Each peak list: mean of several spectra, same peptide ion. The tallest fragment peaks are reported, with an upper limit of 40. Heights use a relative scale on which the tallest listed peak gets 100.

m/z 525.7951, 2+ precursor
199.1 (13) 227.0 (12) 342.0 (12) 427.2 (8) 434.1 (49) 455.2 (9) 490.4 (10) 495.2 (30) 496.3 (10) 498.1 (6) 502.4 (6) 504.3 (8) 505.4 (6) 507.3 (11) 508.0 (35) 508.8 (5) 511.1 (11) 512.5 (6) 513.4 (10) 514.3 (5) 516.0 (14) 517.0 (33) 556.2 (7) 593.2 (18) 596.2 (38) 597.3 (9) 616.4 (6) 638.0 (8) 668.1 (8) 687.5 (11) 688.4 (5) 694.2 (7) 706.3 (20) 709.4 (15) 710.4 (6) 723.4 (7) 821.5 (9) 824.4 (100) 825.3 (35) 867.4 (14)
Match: LLDITGQYK
Confidence: very strong, 99%
Competing matches: n/a
Molecular formula: C48H79N11O15; Calculated mass: 1049.5757 Da; Explained intensity: 54%; From protein: Monocarboxylate transporter 2 (Slc16a7, Q63344); Order taken from the database: G6-K9
Peak labels:
199.1	a2
227.0	b2
342.0	b3
427.2	a4
455.2	b4
495.2	y4
496.3	y4 isotope
517.0	p-H2O++
556.2	b5
596.2	y5
597.3	y5 isotope
709.4	y6
710.4	y6 isotope
723.4	b7-H2O
824.4	y7
825.3	y7 isotope

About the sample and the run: The biological source of the sample is Rattus norvegicus. Fragmentation was done with CID. Fragment masses are of low resolution, good to about 0.5 m/z.